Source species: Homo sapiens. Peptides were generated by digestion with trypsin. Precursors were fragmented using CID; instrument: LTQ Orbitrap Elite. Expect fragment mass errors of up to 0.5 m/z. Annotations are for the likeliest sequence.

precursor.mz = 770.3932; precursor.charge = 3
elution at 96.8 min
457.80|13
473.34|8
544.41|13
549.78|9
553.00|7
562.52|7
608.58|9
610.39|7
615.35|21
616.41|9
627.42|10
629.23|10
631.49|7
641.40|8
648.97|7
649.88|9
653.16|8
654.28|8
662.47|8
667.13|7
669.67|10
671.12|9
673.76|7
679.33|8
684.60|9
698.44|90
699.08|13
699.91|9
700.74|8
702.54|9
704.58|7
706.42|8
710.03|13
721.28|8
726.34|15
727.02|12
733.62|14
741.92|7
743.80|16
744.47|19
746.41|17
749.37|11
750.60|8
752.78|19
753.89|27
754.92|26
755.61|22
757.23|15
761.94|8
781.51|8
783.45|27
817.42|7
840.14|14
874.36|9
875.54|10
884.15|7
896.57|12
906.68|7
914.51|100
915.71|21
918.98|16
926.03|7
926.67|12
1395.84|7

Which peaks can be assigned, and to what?
ion	m/z
y4	473.34
y5 +A	544.41
y6 +A	615.35
y7 +M	746.41
y8 +A	817.42
y12^2	641.40
y17^2	840.14
y18^2 +A	875.54
y19^2 +T	926.03
b6	631.49
b7 +L	744.47
b19^2	918.98
b7-18	726.34
y9^2 or b9^2	457.80
y14^2 or b14^2	698.44
y16^2 or b8-18	783.45
b9-18 or y9-18	896.57
y9 or b9	914.51
y6+i	616.41

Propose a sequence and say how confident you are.
SELETALGIGGFGYPAMAAINAR
P(correct): 0.99

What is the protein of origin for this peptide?
Protein disulfide-isomerase A6 (PDIA6, Q15084), residues 343 to 365.

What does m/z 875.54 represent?
mz=875.54; ion=y18^2; description=the last 18 residues (ALGIGGFGYPAMAAINAR), charge 2+

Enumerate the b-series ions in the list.
b6, b7 and b19.